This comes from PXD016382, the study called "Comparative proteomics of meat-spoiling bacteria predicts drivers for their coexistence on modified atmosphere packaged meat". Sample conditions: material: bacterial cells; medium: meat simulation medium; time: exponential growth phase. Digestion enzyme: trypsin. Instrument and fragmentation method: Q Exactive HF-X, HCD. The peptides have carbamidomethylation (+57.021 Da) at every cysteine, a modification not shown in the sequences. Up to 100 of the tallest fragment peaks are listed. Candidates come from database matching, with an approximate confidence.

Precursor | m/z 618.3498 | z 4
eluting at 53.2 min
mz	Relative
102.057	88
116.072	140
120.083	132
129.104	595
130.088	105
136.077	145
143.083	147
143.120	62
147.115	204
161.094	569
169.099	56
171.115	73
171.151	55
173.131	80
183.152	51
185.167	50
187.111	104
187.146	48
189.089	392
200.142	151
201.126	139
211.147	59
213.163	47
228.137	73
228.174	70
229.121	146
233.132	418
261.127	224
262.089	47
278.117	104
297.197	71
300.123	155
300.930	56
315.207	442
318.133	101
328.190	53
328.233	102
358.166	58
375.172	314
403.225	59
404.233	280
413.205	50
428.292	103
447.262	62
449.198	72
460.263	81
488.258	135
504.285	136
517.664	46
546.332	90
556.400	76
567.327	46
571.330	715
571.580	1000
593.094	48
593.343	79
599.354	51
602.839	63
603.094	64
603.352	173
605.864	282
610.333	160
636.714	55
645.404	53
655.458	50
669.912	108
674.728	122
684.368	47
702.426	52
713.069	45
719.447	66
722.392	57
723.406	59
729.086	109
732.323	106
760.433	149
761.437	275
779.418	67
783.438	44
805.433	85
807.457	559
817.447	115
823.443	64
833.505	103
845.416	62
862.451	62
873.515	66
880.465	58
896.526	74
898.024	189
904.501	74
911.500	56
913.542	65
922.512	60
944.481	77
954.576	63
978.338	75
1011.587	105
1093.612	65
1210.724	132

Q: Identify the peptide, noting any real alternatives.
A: TSPYNIEDIVKPTVEEVKIPAK 99%

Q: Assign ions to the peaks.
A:
* 147.12 = y1 +K
* 315.21 = y3 +PA
* 428.29 = y4 +I
* 655.46 = y6 +VK
* 328.23 = y6++
* 913.54 = y8 +EE
* 1210.72 = y11 +PTV
* 605.86 = y11++
* 669.91 = y12++ +K
* 719.45 = y13++ +V
* 517.66 = y14+++ +I
* 833.51 = y15++ +D
* 898.02 = y16++ +E
* 954.58 = y17++ +I
* 636.71 = y17+++
* 1011.59 = y18++ +N
* 674.73 = y18+++
* 729.09 = y19+++ +Y
* 761.44 = y20+++ +P
* 571.33 = y20++++
* 189.09 = b2 +TS
* 779.42 = b14++
* 129.10 = y1-H2O
* 130.09 = y1-NH3
* 200.14 = y2-H2O
* 201.13 = y2-NH3
* 297.20 = y3-H2O
* 896.53 = y8-NH3
* 161.09 = a2
* 328.19 = DIV internal
* 358.17 = IED internal
* 375.17 = PYN internal
* 488.26 = PYNI internal
* 102.06 = imm E
* 136.08 = imm Y
* 571.58 = y20++++ 13C